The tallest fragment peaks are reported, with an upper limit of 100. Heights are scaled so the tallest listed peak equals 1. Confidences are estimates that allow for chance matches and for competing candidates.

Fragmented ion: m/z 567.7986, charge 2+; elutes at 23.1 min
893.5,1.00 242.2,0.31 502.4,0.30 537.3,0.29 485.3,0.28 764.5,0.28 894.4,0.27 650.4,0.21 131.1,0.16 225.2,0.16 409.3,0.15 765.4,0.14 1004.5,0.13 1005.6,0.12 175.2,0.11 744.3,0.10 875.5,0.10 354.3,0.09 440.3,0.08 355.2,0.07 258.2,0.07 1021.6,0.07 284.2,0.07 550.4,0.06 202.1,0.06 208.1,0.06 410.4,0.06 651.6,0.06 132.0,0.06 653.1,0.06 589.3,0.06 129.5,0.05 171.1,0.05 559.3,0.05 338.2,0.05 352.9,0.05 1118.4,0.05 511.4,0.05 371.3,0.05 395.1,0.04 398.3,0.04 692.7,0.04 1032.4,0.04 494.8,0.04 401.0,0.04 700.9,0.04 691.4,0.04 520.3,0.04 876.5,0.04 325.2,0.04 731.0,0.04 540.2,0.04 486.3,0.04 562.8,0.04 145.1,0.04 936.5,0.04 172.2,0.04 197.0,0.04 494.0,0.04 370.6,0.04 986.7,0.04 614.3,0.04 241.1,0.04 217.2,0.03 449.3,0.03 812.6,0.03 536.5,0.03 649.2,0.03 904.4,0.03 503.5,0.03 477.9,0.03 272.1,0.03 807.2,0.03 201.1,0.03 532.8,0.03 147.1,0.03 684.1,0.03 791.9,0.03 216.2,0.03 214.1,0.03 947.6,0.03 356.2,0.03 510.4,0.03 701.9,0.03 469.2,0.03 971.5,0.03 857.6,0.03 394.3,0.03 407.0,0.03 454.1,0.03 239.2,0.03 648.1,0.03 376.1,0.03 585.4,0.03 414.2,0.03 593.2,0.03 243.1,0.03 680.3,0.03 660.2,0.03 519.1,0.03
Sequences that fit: {"LQENLQAYR": "very high"}
Modifications: none
Monoisotopic mass: 1133.5829 Da
Explained intensity: 56%
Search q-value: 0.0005
Organism: Mus musculus
Neutral mass: 1133.583 Da
Residues the ladder does not order: none
Fragment ions:
y1: 175.2
y2: 338.2
y3: 409.3
y4: 537.3
y5: 650.4
y6: 764.5
y7: 893.5
y8: 1021.6
b2: 242.2
b3: 371.3
b4: 485.3
y4-NH3: 520.3
y7-H2O: 875.5
y8-NH3: 1004.5
y8-H2O++: 502.4
b2-NH3: 225.2
b3-NH3: 354.3
a2: 214.1
y3 13C: 410.4
b4 13C: 486.3
y5 13C: 651.6
y6 13C: 765.4
y7 13C: 894.4

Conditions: Derived from Mus musculus. The study asks how the peripheral nerve myelin proteome changes with ageing in mice. Myelin fractions were isolated from pooled sciatic nerves of young (2-3 months) and old (18 months) mice, with three pools per age, and analysed by label-free proteomics. Sample conditions: strain: C57BL/6J; material: sciatic nerve myelin fraction (pooled nerves); extract: myelin isolated by sucrose gradient ultracentrifugation. Proteins were digested with trypsin. Fragment spectra were generated by HCD and measured on Orbitrap Fusion Lumos. Fragments were measured at unit resolution, so match them within 0.5 m/z.